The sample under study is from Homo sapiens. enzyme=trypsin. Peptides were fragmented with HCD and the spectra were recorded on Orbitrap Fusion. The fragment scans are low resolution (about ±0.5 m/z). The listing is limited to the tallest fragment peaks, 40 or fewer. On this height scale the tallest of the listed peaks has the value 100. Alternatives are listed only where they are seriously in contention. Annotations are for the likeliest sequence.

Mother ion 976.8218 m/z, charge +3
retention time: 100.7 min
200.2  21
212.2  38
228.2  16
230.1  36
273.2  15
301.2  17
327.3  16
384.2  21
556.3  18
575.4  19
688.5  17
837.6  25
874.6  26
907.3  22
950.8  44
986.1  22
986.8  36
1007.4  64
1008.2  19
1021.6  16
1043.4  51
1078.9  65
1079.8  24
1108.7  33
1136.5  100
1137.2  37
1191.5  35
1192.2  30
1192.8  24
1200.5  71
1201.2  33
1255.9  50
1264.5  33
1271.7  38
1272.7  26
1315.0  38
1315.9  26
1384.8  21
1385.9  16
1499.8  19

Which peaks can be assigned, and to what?
y5 575.4; y6 +L 688.5; y7 +W 874.6; y8 +F 1021.6; y9 +S 1108.7; y10 +Y 1271.7; y11 +I 1384.8; y12 +D 1499.8; y15^2 +SLL 907.3; y16^2 +S 950.8; y17^2 +A 986.1; y18^2 +N 1043.4; y19^2 +A 1078.9; y20^2 +D 1136.5; y21^2 +Q 1200.5; y22^2 +Q 1264.5; y23^2 +T 1315.0; b3 +ATG 230.1; b4 +A 301.2; y2-H2O 200.2; b3-H2O 212.2; b5-H2O 384.2; a4 273.2; y10 iso1 1272.7; y11 iso1 1385.9

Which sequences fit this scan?
1. ATGATQQDANASSLLDIYSFWLNRSAK | 99%

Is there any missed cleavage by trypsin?
1 altogether: after R24.

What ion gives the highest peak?
m/z 1136.5: y20^2, the last 20 residues (DANASSLLDIYSFWLNRSAK), charge 2+.

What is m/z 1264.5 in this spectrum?
m/z 1264.5 is y22^2: the last 22 residues (QQDANASSLLDIYSFWLNRSAK), charge 2+.